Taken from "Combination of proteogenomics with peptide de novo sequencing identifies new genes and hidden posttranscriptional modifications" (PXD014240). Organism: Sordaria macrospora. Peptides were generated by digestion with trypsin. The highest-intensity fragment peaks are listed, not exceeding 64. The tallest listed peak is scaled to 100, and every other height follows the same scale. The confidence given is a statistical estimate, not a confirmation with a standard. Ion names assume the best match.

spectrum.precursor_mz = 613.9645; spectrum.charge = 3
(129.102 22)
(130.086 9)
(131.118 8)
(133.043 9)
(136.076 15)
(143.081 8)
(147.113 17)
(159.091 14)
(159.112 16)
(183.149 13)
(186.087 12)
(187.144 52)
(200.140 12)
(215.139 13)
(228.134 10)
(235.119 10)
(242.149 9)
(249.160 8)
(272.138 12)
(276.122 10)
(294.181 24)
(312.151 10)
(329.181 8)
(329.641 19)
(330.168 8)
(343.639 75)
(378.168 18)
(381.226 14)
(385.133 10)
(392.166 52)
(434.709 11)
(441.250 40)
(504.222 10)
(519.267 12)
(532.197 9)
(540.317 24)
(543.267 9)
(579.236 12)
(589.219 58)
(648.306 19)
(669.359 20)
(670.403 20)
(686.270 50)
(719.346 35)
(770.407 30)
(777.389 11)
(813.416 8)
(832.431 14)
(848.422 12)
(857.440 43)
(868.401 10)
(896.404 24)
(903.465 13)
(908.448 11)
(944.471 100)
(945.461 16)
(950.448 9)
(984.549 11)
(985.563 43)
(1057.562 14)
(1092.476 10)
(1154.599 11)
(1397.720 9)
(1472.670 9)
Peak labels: 147.113 = y1; 294.181 = y2; 441.250 = y3; 540.317 = y4; 669.359 = y5; 770.407 = y6; 857.440 = y7; 944.471 = y8; 1057.562 = y9; 1154.599 = y10; 385.133 = b3; 532.197 = b4; 589.219 = b5; 686.270 = b6; 343.639 = b6^2+; 392.166 = b7^2+; 896.404 = b8; 129.102 = y1-H2O; 130.086 = y1-NH3; 133.043 = a1; 330.168 = int. TEV
ID: C(+57.02)SHFGPPLSSTEVFFK
P(correct): 99%
Elemental formula: C85H122N20O24S
Calculated monoisotopic mass: 1838.8662 Da
Mass error: +3.0 ppm
Explained intensity: 52%
Cleavages seen: 13 of 15
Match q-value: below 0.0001
Species: Sordaria macrospora
Stretches of unproven order: C1-H3
Another precursor seems to contribute: SVSM(+15.99)LSNTTAIAEAWSR, 3+, precursor 613.97. Ions: 519.267 = y4; 648.306 = y5; 719.346 = y6; 832.431 = y7; 903.465 = y8